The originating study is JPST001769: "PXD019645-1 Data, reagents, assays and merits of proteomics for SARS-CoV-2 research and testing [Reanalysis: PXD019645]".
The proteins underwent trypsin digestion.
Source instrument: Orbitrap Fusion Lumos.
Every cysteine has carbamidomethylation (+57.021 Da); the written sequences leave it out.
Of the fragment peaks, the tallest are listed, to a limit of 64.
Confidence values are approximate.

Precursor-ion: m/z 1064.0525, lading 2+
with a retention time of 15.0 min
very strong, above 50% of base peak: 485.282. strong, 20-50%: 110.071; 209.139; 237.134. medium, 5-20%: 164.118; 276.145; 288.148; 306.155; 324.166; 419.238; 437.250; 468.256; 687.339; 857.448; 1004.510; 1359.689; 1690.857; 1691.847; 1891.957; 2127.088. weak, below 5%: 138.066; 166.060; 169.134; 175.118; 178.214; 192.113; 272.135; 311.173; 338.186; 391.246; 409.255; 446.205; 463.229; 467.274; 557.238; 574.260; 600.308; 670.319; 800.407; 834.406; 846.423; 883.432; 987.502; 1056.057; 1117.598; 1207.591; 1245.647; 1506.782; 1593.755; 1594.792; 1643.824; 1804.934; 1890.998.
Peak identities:
175.118 → y1
485.282 → y4
600.308 → y5
687.339 → y6
857.448 → y8
1004.510 → y9
1117.598 → y10
1245.647 → y11
1359.689 → y12
1506.782 → y13
1690.857 → y15
237.134 → b2
324.166 → b3
437.250 → b4
272.135 → y2-NH3
467.274 → y4-H2O
468.256 → y4-NH3
670.319 → y6-NH3
306.155 → b3-H2O
419.238 → b4-H2O
209.139 → a2
409.255 → a4
2127.088 → parent
311.173 → int. PVN
446.205 → int. PSFN
574.260 → int. PSFNQ
110.071 → immonium H
1691.847 → y15+i
Candidates, best first:
  HVSLPSFNQLFGLSDPVNR	almost certain, 99%
PTMs: none
Chemical formula: C96H147N27O28
Theoretical neutral mass: 2126.0909 Da
Precursor error: -0.2 ppm
Share of listed intensity explained: 85%
Measured neutral mass: 2126.090 Da